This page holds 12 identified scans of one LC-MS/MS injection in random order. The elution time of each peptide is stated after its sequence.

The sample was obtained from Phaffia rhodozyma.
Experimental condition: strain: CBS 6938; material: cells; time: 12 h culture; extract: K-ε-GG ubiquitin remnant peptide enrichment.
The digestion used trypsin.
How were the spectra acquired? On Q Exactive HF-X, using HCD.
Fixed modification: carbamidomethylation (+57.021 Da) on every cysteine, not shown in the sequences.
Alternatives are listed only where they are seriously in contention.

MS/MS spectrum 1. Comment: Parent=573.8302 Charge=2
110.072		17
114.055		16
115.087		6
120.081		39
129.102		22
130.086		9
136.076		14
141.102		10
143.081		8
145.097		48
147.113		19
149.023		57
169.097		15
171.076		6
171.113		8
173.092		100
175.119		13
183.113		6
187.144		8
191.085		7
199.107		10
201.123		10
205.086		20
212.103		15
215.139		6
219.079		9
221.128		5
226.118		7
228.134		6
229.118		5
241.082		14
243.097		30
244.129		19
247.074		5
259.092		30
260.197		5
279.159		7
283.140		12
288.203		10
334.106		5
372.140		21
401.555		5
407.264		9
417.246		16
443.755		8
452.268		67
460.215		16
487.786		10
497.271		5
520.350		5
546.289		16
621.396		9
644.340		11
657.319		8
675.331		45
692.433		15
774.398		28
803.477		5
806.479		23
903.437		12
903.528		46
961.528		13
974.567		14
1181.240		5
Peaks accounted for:
y_1 +K 147.113
y_2 +I 260.197
y_3 +F 407.264
y_4 +L 520.350
y_5 +T 621.396
y_6 +A 692.433
y_7 +N 806.479
y_8 +P 903.528
y_8²⁺ 452.268
y_9 +A 974.567
y_9²⁺ 487.786
b_2 +TA 173.092
b_3 +A 244.129
y_1-H2O 129.102
y_1-NH3 130.086
y_8-NH3²⁺ 443.755
b_3-H2O 226.118
a_2 145.097
int. AA-CO 115.087
int. AP-CO 141.102
int. AA 143.081
int. AP 169.097
int. TL-CO 187.144
int. PN 212.103
int. TL 215.139
int. APN 283.140
int. PNATL 497.271
int. PNATLF 644.340
immonium F 120.081
Top candidate: TAAPNATLFIK
Confidence: high, 99%
tR = 66.8 min

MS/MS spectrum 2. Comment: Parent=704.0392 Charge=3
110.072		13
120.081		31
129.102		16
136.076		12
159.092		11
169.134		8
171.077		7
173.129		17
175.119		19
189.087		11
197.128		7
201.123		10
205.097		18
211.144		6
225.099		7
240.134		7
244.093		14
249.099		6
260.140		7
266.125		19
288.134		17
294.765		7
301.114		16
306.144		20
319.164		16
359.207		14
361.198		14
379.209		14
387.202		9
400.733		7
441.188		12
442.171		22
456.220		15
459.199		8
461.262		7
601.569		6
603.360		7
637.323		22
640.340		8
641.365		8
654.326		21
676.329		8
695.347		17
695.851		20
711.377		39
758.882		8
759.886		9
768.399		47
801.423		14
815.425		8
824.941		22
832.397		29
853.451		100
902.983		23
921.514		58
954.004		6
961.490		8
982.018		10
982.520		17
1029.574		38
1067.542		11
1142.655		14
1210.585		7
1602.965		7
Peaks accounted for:
y_1 +R 175.119
y_5 637.323
y_5²⁺ 319.164
y_9 1067.542
y_12²⁺ +PTR 711.377
y_13²⁺ +N 768.399
y_14²⁺ +L 824.941
y_15²⁺ +G 853.451
y_18²⁺ +GTV 982.018
b_2 +FG 205.097
b_3 +T 306.144
b_17²⁺ 902.983
y_13-NH3²⁺ 759.886
b_3-H2O 288.134
b_4-H2O 387.202
int. VP-CO 169.134
int. TV-CO 173.129
int. VP 197.128
int. TV 201.123
immonium H 110.072
immonium F 120.081
immonium Y 136.076
y_18²⁺ 13C 982.520
Top candidate: FGTVGLNPTRPAYVPPHMR
Confidence: high, 99%
Likely interfering peptide: QDGWPALAIHGDK, charge 2, m/z 704.35; its peaks: b_2 244.093, b_3 301.114, y_4 456.220, y_6 640.340, y_9 921.514
tR = 65.8 min

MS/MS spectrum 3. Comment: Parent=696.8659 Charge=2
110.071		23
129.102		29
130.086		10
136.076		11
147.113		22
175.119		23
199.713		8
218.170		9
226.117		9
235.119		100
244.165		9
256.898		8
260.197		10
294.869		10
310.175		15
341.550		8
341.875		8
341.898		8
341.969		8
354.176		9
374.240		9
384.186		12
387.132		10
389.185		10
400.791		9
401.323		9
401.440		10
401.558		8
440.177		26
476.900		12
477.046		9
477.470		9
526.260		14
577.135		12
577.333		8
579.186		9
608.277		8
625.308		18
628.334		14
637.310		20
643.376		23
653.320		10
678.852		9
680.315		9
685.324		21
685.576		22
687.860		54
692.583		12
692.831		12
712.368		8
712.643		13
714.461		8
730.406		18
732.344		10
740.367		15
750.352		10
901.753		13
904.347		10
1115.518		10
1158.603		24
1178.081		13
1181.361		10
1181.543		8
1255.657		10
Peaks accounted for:
y_1 +K 147.113
y_2 +I 260.197
y_3 +N 374.240
y_6 +PTA 643.376
y_7 +S 730.406
y_11 1158.603
y_12 +P 1255.657
y_12²⁺ 628.334
b_2 +HP 235.119
b_7 750.352
y_1-H2O 129.102
y_1-NH3 130.086
b_7-H2O 732.344
b_11-H2O 1115.518
parent-H2O²⁺ 687.860
int. PTAN 384.186
int. PSNNL 526.260
immonium H 110.071
Top candidate: HPSNNLSPTANIK
Confidence: high, 99%
tR = 26.6 min

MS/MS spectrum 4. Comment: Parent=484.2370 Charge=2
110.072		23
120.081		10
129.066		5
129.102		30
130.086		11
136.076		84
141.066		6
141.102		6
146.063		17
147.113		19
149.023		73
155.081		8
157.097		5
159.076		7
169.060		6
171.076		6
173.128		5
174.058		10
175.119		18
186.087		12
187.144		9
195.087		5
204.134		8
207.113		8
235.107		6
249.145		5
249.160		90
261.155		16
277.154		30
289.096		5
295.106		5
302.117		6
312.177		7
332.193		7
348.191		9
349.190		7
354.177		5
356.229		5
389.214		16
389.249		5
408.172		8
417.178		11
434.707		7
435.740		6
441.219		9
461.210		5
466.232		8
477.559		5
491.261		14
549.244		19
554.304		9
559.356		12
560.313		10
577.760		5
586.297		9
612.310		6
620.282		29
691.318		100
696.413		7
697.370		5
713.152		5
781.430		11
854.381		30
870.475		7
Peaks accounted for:
y_1 +K 147.113
y_2 +G 204.134
y_3 +G 261.155
y_4 +A 332.193
y_5 +G 389.214
y_6 +C 549.244
y_7 +A 620.282
y_8 +A 691.318
y_9 +Y 854.381
b_2 +IY 277.154
b_3 +A 348.191
y_1-H2O 129.102
y_1-NH3 130.086
a_2 249.160
int. GA 129.066
int. GAG 186.087
int. YA-CO 207.113
int. YA 235.107
int. ACG 289.096
immonium Y 136.076
Top candidate: IYAACGAGGK
Confidence: high, 99%
tR = 15.3 min

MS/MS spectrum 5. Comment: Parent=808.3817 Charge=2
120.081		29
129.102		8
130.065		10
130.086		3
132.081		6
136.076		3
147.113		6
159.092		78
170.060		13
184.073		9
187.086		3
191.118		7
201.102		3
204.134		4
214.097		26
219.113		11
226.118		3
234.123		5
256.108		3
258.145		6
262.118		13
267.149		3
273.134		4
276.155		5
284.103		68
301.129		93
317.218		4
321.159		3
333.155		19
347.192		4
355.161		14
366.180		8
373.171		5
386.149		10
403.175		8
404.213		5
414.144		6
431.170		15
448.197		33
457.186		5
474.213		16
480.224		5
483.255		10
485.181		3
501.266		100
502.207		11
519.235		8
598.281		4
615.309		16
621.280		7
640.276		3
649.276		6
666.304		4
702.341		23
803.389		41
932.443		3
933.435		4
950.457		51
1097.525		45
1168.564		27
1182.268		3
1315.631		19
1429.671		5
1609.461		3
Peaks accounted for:
y_1 +K 147.113
y_2 +E 276.155
y_3 +A 347.192
y_4 +G 404.213
y_5 +P 501.266
y_6 +N 615.309
y_7 +S 702.341
y_8 +T 803.389
y_9 +F 950.457
y_10 +F 1097.525
y_11 +A 1168.564
y_12 +F 1315.631
y_13 +N 1429.671
b_2 +WN 301.129
b_3 +F 448.197
b_4 +A 519.235
b_5 +F 666.304
y_1-H2O 129.102
y_1-NH3 130.086
y_2-H2O 258.145
y_5-H2O 483.255
y_6-NH3 598.281
y_9-H2O 932.443
y_9-NH3 933.435
b_2-NH3 284.103
b_3-NH3 431.170
b_4-NH3 502.207
b_5-NH3 649.276
a_2 273.134
int. FA-CO 191.118
int. FA 219.113
int. PGA 226.118
int. NF-CO 234.123
int. NF 262.118
int. NFA 333.155
int. PGAE 355.161
int. FAF 366.180
int. NFAF 480.224
immonium F 120.081
immonium W 159.092
Top candidate: WNFAFFTSNPGAEK
Confidence: high, 99%
tR = 87.9 min

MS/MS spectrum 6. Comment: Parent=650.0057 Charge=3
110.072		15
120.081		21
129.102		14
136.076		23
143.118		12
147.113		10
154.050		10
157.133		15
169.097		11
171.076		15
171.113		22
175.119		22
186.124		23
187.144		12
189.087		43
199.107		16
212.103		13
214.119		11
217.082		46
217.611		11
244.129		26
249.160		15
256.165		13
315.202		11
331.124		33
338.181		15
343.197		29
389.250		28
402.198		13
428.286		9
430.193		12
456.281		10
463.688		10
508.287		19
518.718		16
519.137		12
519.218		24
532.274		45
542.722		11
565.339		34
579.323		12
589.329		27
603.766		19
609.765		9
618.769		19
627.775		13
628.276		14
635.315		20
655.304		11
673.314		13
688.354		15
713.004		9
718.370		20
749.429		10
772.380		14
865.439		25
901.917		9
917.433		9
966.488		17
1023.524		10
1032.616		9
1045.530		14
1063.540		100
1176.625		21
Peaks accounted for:
y_1 +K 147.113
y_2 +K(+114.04) 389.250
y_4 +AE 589.329
y_5 +E 718.370
y_6 +F 865.439
y_7 +T 966.488
y_8 +P 1063.540
y_8²⁺ 532.274
y_9 +L 1176.625
b_2 +SE 217.082
b_3 +N 331.124
b_4 +V 430.193
b_7 +SGV 673.314
b_8 +V 772.380
y_1-H2O 129.102
y_8-H2O 1045.530
b_7-H2O 655.304
a_2 189.087
a_4 402.198
int. PT-CO 171.113
int. NV-CO 186.124
int. PT 199.107
int. NV 214.119
int. VSG 244.129
int. GVV 256.165
int. VSGV 343.197
immonium F 120.081
Top candidate: SENVSGVVLPTFEAEK(+114.04)K
Confidence: high, 99%
tR = 73.6 min

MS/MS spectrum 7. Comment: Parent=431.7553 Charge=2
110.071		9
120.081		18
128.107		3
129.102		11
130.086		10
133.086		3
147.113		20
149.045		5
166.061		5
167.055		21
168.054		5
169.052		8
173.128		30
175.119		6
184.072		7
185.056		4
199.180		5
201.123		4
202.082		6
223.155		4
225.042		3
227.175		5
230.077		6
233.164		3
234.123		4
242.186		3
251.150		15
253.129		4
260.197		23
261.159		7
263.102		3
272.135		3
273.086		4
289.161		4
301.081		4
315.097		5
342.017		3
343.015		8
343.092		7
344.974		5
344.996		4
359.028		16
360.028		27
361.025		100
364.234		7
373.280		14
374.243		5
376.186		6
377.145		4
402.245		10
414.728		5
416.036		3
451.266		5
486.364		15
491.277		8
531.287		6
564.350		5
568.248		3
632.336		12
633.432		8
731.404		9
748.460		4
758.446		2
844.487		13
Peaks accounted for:
y_1 +K 147.113
y_2 +L 260.197
y_3 +I 373.280
y_4 +L 486.364
y_5 +F 633.432
y_6 +D 748.460
b_2 +ND 230.077
b_3 +F 377.145
y_1-H2O 129.102
y_1-NH3 130.086
y_2-H2O 242.186
a_2 202.082
int. FLI 374.243
int. DFL 376.186
immonium F 120.081
Top candidate: NDFLILK
Confidence: high, 99%
tR = 75.8 min

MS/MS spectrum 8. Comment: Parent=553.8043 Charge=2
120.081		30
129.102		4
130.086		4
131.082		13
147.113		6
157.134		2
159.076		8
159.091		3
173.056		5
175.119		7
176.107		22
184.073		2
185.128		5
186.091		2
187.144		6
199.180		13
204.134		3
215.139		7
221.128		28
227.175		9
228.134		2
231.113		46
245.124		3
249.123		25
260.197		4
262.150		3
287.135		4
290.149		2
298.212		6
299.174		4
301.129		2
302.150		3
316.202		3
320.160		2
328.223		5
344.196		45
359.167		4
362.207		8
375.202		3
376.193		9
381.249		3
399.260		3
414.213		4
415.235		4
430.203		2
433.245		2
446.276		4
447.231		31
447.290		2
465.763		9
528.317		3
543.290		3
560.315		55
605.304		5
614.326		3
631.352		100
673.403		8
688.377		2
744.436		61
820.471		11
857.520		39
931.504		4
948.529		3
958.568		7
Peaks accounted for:
y_1 +K 147.113
y_2 +L 260.197
y_3 +W 446.276
y_4 +N 560.315
y_5 +I 673.403
y_6 +F 820.471
y_7 +Q 948.529
b_2 +SA 159.076
b_3 +Q 287.135
y_1-H2O 129.102
y_1-NH3 130.086
y_4-NH3 543.290
y_7-NH3 931.504
a_2 131.082
int. FIN 375.202
int. INW 414.213
immonium F 120.081
immonium W 159.091
Top candidate: SAQFINWLK
Confidence: high, 99%
tR = 85.0 min

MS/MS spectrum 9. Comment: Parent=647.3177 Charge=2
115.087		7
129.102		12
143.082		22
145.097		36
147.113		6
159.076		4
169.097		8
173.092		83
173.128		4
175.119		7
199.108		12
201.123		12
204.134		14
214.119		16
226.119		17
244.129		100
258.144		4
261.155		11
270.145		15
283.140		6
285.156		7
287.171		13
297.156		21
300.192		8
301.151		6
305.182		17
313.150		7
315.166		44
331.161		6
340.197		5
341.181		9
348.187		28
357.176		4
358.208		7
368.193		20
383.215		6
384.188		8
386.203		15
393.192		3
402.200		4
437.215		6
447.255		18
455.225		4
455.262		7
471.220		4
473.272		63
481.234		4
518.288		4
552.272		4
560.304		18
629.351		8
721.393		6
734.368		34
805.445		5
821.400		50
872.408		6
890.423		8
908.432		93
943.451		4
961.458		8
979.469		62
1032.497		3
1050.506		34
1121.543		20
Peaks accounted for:
y_1 +K 147.113
y_2 +G 204.134
y_3 +T 305.182
y_5 +PA 473.272
y_6 +S 560.304
y_8 +SS 734.368
y_9 +S 821.400
y_10 +S 908.432
y_11 +A 979.469
y_12 +A 1050.506
y_13 +A 1121.543
b_2 +TA 173.092
b_3 +A 244.129
b_4 +A 315.166
b_5 +A 386.203
y_1-H2O 129.102
y_3-H2O 287.171
y_4-H2O 358.208
y_5-H2O 455.262
y_9-H2O²⁺ 402.200
y_10-H2O 890.423
y_11-H2O 961.458
y_11-H2O²⁺ 481.234
y_12-H2O 1032.497
y_13-H2O²⁺ 552.272
b_3-H2O 226.119
b_4-H2O 297.156
b_5-H2O 368.193
b_6-H2O 455.225
a_2 145.097
int. AA-CO 115.087
int. AA 143.082
int. AS 159.076
int. PA 169.097
int. AAA 214.119
int. PAT 270.145
int. AAAA 285.156
int. AAAS 301.151
int. SPAT 357.176
Top candidate: TAAAASSSSSPATGK
Confidence: high, 99%
tR = 7.9 min

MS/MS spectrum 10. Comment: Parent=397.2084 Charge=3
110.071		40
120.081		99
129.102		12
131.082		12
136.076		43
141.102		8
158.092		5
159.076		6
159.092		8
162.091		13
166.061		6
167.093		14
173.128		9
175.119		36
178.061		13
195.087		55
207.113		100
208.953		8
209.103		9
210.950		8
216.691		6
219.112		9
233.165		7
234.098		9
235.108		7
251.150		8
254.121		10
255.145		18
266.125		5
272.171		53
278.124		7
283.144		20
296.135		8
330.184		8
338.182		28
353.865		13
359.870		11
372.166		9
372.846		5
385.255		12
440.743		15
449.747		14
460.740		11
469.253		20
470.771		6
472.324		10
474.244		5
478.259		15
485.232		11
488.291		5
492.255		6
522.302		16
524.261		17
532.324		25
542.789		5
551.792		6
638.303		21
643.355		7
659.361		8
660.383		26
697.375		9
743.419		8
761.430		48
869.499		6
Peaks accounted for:
y_1 +R 175.119
y_2 +P 272.171
y_3 +I 385.255
y_4 +F 532.324
y_5 +Q 660.383
y_6 +T 761.430
y_7²⁺ +H 449.747
y_8²⁺ +G 478.259
y_9²⁺ +F 551.792
b_2 +SF 235.108
y_1-NH3 158.092
y_2-NH3 255.145
y_5-NH3 643.355
y_6-H2O 743.419
y_7-H2O²⁺ 440.743
y_8-H2O²⁺ 469.253
y_9-H2O²⁺ 542.789
a_2 207.113
int. GH-CO 167.093
int. GH 195.087
int. GHT-H2O 278.124
int. GHT 296.135
immonium H 110.071
immonium F 120.081
Top candidate: SFGHTQFIPR
Confidence: high, 99%
tR = 48.0 min

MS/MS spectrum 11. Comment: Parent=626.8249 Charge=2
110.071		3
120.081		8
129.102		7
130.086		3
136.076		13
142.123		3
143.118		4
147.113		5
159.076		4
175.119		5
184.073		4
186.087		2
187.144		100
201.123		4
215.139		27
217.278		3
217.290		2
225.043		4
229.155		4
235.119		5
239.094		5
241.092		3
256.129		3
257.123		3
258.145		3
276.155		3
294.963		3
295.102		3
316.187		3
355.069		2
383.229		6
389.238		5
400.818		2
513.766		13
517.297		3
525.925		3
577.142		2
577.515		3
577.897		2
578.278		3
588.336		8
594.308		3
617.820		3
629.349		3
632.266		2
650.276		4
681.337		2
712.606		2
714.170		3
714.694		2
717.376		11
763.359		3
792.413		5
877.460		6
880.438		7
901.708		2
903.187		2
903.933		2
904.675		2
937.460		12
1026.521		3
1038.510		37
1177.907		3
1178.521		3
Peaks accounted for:
y_1 +K 147.113
y_2 +E 276.155
y_3 +I 389.238
y_4 +Q 517.297
y_5 +A 588.336
y_6 +E 717.376
y_7 +Y 880.438
y_8 +G 937.460
y_9 +T 1038.510
b_2 +TI 215.139
b_3 +T 316.187
y_1-H2O 129.102
y_1-NH3 130.086
y_2-H2O 258.145
a_2 187.144
parent-H2O²⁺ 617.820
int. TG 159.076
immonium Y 136.076
Top candidate: TITGYEAQIEK
Confidence: high, 99%
tR = 49.1 min

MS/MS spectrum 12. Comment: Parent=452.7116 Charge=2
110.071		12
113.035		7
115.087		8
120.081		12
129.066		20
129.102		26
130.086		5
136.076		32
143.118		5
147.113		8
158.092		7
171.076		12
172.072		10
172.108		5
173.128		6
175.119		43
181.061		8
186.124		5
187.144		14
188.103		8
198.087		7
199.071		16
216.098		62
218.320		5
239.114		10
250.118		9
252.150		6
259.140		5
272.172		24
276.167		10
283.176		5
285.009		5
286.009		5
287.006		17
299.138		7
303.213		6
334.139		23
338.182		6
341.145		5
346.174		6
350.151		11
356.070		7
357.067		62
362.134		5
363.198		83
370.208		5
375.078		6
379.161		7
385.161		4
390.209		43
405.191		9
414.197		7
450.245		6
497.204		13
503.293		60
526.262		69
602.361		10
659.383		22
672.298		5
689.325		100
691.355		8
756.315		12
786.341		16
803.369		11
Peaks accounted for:
y_1 +R 175.119
y_2 +T 276.167
y_3 +S 363.198
y_4 +Y 526.262
y_5 +Y 689.325
y_6 +N 803.369
b_2 +TN 216.098
b_3 +Y 379.161
y_1-NH3 158.092
y_2-NH3 259.140
y_3-NH3 346.174
y_5-NH3 672.298
y_6-NH3 786.341
b_2-H2O 198.087
b_2-NH3 199.071
b_3-NH3 362.134
a_2 188.103
immonium Y 136.076
Top candidate: TNYYSTR
Confidence: high, 99%
tR = 18.5 min